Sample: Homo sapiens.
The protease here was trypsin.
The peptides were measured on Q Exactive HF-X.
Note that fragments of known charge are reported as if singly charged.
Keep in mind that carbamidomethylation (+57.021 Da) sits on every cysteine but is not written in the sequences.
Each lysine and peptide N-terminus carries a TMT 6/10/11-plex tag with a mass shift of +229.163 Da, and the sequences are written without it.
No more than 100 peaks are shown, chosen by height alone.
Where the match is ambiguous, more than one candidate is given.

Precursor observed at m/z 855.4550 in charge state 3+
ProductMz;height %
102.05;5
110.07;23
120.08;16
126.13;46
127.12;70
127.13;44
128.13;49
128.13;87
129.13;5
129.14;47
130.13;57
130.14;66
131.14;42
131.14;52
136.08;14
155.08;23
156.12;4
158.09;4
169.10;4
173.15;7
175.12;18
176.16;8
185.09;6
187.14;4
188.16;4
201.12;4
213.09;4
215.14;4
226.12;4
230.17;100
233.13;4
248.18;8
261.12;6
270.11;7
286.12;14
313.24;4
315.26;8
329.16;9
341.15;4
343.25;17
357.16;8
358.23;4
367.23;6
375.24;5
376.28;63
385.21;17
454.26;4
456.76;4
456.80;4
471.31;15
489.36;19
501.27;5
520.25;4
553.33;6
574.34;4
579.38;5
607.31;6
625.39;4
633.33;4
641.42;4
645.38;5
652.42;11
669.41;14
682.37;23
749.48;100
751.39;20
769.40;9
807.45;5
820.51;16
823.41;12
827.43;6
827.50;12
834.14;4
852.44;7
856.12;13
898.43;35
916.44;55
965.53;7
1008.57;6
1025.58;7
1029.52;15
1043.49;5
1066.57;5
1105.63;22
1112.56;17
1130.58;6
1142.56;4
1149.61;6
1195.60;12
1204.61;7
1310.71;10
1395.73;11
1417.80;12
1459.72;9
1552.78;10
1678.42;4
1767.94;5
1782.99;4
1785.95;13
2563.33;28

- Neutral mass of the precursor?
  2563.343 Da, the result of (m/z minus 1.00728) times 3.

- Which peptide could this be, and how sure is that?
  HSVESM[Oxidation]ITTLDPGMAPYIK
Probability: 99%

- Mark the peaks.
  - 376.28: y1
- 489.36: y2
- 652.42: y3
- 749.48: y4
- 375.24: y4^2
- 820.51: y5
- 1008.57: y7
- 1105.63: y8
- 367.23: b1
- 454.26: b2
- 553.33: b3
- 682.37: b4
- 769.40: b5
- 385.21: b5^2
- 916.44: b6
- 1029.52: b7
- 1130.58: b8
- 1459.72: b11
- 751.39: b5-H2O
- 852.44: b6-CH4SO
- 898.43: b6-H2O
- 965.53: b7-CH4SO
- 1066.57: b8-CH4SO
- 1112.56: b8-H2O
- 607.31: b9-H2O^2
- 1395.73: b11-CH4SO
- 155.08: internal PG
- 169.10: internal AP
- 185.09: internal DP-CO
- 187.14: internal IT-CO
- 213.09: internal DP
- 215.14: internal IT
- 233.13: internal PY-CO
- 261.12: internal PY
- 270.11: internal DPG
- 286.12: internal PGM
- 357.16: internal PGMA
- 102.05: imm. E
- 110.07: imm. H
- 136.08: imm. Y
- 230.17: tag ion
- 126.13: reporter ion
- 127.12: reporter ion
- 127.13: reporter ion
- 128.13: reporter ion
- 128.13: reporter ion
- 129.13: reporter ion
- 129.14: reporter ion
- 130.13: reporter ion
- 130.14: reporter ion
- 131.14: reporter ion
- 131.14: reporter ion